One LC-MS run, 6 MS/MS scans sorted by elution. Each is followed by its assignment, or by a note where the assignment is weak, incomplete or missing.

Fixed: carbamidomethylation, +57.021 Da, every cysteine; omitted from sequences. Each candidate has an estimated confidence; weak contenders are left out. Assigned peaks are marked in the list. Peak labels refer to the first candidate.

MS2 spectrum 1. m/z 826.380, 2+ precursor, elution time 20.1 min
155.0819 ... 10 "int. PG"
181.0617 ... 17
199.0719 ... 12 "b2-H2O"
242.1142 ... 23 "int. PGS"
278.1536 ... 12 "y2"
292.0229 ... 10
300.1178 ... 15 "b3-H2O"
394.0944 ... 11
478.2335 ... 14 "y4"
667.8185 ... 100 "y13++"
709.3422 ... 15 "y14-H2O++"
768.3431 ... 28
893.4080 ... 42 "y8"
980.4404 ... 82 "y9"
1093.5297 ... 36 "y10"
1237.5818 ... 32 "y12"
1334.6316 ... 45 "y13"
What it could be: {"ESTPGSLSGTEQAEMK": "strong"}
Chemical formula: C66H110N18O29S | Share of listed intensity explained: 87% | Cleavages seen: 7 of 15

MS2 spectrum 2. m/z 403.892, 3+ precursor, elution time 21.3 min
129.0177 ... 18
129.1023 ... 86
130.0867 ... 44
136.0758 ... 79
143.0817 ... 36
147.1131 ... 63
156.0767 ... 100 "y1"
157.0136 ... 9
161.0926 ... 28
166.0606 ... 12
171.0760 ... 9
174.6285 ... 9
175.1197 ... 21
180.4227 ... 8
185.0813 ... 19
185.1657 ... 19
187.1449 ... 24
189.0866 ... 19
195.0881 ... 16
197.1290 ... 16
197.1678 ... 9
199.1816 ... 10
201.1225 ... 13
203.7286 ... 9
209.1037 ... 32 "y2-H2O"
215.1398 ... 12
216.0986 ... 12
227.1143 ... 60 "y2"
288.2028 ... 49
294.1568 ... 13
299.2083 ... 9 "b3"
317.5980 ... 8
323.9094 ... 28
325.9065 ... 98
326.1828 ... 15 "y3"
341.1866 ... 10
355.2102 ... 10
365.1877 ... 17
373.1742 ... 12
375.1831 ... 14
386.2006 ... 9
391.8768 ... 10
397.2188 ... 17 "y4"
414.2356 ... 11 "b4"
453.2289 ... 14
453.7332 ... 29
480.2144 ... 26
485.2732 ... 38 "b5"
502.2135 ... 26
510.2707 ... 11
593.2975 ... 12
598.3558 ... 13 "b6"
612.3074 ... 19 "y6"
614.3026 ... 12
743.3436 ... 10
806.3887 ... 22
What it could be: {"KVADALTNAVAH": "very strong"}
Chemical formula: C52H88N16O17 | Share of listed intensity explained: 23% | Cleavages seen: 8 of 11

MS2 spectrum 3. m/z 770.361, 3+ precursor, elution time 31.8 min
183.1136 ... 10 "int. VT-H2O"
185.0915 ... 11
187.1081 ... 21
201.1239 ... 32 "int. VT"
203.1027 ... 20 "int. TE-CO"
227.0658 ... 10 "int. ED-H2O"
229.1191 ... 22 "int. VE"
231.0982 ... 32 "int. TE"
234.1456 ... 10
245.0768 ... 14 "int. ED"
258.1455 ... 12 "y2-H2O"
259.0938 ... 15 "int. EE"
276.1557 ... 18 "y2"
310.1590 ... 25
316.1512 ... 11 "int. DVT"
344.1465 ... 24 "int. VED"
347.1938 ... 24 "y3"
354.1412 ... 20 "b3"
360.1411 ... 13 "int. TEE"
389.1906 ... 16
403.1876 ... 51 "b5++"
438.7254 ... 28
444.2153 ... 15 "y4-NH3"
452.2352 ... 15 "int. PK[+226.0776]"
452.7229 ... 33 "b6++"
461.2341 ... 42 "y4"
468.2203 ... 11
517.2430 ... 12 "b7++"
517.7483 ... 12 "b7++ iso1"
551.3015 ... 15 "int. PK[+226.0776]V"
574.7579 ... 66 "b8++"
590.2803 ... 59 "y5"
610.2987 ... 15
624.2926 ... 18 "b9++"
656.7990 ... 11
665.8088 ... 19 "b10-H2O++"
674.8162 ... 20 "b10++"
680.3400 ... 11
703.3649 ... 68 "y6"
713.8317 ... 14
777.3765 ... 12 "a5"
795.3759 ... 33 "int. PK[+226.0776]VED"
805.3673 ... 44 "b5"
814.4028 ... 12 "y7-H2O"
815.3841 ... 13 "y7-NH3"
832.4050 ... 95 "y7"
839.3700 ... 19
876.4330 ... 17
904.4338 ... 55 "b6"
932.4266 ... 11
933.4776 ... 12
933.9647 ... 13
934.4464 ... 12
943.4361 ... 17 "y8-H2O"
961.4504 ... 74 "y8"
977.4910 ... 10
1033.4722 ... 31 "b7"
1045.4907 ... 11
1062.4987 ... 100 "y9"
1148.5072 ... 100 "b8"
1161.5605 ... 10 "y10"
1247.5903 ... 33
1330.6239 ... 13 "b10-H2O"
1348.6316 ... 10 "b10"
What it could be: {"TDHPK[+226.0776]VEDVTEELENAEK": "strong"}
Chemical formula: C97H153N25O38S | Share of listed intensity explained: 81% | Cleavages seen: 13 of 17

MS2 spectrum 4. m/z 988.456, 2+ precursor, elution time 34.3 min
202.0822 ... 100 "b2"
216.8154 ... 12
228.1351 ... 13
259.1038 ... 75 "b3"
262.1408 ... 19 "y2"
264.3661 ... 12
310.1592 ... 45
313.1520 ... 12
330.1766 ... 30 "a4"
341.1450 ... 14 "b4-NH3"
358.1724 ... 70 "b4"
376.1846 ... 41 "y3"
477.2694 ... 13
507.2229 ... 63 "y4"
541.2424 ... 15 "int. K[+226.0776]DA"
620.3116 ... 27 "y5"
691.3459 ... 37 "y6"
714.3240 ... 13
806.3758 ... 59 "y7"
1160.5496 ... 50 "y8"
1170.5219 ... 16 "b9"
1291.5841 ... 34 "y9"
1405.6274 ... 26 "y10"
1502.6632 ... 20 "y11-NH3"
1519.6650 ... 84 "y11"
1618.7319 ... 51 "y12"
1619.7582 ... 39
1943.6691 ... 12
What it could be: {"NSGVVNNMK[+226.0776]DALMNDK": "strong"}
Chemical formula: C80H134N24O28S3 | Share of listed intensity explained: 83% | Cleavages seen: 13 of 15

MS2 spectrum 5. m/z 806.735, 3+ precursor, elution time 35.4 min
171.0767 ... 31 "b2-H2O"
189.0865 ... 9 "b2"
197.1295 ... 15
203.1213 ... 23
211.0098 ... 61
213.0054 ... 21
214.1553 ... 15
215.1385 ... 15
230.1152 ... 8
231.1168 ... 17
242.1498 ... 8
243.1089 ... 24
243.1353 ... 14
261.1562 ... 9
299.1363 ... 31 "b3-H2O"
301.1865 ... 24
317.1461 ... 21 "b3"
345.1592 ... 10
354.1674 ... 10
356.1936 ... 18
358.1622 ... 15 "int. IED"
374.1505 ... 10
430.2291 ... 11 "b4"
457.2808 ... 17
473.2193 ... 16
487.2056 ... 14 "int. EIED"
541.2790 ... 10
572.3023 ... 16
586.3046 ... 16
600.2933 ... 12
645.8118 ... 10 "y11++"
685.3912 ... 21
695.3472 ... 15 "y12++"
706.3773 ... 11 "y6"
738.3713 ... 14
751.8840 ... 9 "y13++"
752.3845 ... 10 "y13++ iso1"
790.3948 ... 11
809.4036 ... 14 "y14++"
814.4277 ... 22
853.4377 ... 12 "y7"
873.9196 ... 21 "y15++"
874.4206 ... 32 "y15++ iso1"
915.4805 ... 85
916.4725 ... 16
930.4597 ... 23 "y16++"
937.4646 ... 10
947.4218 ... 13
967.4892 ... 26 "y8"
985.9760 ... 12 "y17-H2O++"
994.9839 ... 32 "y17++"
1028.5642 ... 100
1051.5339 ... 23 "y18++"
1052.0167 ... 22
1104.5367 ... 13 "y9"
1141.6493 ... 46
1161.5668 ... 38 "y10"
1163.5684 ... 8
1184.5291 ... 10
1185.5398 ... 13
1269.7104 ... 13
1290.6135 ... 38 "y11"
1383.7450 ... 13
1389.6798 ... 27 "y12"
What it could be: {"STQIEIEDIVEGHNFSETLTR": "very strong"}
Chemical formula: C103H164N28O39 | Share of listed intensity explained: 38% | Cleavages seen: 14 of 20

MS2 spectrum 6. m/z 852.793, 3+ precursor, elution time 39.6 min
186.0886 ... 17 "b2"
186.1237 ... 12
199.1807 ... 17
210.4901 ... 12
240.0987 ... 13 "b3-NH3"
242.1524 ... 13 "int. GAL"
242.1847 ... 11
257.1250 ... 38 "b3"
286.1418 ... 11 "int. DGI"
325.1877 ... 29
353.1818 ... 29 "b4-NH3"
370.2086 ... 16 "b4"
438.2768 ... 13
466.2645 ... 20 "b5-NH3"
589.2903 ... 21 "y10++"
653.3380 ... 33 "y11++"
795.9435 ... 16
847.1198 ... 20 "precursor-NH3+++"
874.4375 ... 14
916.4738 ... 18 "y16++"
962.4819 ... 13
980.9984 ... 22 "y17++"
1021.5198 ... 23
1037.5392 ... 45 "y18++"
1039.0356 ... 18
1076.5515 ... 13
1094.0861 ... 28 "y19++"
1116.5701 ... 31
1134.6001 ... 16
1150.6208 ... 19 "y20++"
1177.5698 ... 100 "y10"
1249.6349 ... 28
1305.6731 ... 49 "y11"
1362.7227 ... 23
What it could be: {"QGALLLEQDGIIKPW[+15.9949]M[+15.9949]GGEISLR": "very weak"}

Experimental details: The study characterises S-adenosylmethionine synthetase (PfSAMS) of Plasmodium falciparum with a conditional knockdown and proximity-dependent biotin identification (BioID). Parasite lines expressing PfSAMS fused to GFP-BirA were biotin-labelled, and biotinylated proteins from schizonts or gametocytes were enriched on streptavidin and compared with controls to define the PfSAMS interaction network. Biotin labelling (50 µM); streptavidin bead enrichment; SP3 tryptic digestion; nanoLC on HSS-T3 C18 with a 40-min gradient; Orbitrap Exploris 480 positive-mode DDA Top10; label-free quantification in MaxQuant; three technical replicates. Recorded for this sample: organism: Plasmodium falciparum; strain: NF54; extract: streptavidin pull-down of biotinylated proteins; method: nanoLC-MS/MS Orbitrap Exploris 480 DDA positive mode. Digestion enzyme: trypsin. MS/MS fragmentation: HCD.